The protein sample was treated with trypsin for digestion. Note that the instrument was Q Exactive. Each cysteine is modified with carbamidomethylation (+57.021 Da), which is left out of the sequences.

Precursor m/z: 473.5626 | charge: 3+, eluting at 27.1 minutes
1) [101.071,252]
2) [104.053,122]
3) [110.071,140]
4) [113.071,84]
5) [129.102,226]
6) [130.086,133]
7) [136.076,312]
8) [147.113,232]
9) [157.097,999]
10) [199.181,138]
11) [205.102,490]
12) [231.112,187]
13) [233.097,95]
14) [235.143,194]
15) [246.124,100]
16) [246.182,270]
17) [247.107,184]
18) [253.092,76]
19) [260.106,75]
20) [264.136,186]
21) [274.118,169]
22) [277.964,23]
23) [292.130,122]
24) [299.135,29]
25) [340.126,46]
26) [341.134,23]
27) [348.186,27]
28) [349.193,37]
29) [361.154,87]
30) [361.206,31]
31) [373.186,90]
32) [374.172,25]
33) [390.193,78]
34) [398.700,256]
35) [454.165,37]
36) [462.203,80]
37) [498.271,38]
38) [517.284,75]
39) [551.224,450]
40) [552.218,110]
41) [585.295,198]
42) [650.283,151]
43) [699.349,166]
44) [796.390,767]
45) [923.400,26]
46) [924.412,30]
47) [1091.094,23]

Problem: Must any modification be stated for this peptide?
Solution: No.

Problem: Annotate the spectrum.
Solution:
147.113,y1 +K
246.182,y2 +V
361.206,y3 +D
498.271,y4 +H
585.295,y5 +S
699.349,y6 +N
796.390,y7 +P
398.700,y7^2+
233.097,b2 +TM
361.154,b3 +Q
129.102,y1-H2O
130.086,y1-NH3
390.193,y7-NH3^2+
205.102,a2
253.092,int(HD)
260.106,int(MQ)
264.136,int(QY-CO)
292.130,int(QY)
299.135,int(PNS)
340.126,int(SHD)
454.165,int(NSHD)
551.224,int(PNSHD)
101.071,Imm-Q
104.053,Imm-M
110.071,Imm-H
136.076,Imm-Y

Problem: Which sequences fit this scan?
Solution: TMQYVPNSHDVK
Estimated confidence: confident
Lower-ranked matches: none close

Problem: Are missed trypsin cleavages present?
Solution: None present.

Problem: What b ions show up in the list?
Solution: b2 and b3.

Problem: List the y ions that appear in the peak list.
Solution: y1, y2, y3, y4, y5, y6 and y7.